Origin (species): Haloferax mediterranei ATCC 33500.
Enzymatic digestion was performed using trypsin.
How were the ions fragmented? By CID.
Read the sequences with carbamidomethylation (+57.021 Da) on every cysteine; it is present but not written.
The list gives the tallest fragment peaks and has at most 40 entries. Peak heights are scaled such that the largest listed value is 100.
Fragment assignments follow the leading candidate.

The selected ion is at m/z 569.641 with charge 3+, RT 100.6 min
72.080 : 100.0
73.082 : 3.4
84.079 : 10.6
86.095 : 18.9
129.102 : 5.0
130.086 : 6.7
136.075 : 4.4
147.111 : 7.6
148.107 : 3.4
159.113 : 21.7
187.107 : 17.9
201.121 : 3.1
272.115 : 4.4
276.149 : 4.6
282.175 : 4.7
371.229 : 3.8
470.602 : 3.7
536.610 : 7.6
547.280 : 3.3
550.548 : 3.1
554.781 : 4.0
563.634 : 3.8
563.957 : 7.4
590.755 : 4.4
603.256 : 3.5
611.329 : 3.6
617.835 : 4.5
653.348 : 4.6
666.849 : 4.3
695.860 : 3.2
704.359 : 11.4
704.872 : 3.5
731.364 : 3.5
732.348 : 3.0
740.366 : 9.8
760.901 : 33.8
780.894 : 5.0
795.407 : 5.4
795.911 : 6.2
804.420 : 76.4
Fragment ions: no assignments
Peptide call: no reliable match
Neutral mass: 1705.901 Da